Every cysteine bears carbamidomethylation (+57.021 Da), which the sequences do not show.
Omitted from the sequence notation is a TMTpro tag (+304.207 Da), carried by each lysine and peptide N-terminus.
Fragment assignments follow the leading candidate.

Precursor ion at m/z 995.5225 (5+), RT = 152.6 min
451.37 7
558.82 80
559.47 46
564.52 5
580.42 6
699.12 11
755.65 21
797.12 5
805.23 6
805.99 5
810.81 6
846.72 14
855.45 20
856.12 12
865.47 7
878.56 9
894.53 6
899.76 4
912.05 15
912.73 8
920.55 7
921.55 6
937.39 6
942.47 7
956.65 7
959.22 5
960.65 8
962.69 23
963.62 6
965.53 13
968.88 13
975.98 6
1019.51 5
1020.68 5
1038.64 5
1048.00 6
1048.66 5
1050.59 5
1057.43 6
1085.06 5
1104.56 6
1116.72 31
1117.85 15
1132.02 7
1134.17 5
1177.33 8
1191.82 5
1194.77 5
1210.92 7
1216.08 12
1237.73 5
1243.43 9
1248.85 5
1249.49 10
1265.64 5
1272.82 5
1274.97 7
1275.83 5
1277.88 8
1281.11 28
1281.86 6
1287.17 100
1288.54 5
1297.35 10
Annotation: {"451.37": "y1", "558.82": "y8 2+", "580.42": "y2", "699.12": "b8 2+", "755.65": "b9 2+", "855.45": "b11 2+", "865.47": "y5", "912.05": "b12 2+", "962.69": "b13 2+", "1019.51": "y7", "1116.72": "y8", "1117.85": "y8 isotope", "1216.08": "b18 2+", "1265.64": "b7-H2O", "1272.82": "y21 2+", "1297.35": "b19 2+"}
Candidates, best first:
1) AASKDDSIITVLTGNGDYYSSGNDLTNFTDIPPGGVEEK | 0.90
Modified residues: only the fixed ones | Calculated monoisotopic mass: 4972.5287 Da | Precursor mass error: +9.5 ppm | Cleavages seen: 12 of 38 | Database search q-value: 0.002 | Precursor neutral mass: 4972.576 Da

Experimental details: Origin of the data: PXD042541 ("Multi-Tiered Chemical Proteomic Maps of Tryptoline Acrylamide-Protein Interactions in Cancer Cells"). Sample species: Homo sapiens. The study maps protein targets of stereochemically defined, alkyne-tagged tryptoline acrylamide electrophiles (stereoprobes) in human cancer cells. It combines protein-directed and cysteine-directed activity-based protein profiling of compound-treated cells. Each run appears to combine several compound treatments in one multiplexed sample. Recorded for this sample: strain: Ramos; material: cells. Cleavage enzyme: trypsin. Fragmentation technique: CID. Expect fragment mass errors of up to 0.5 m/z.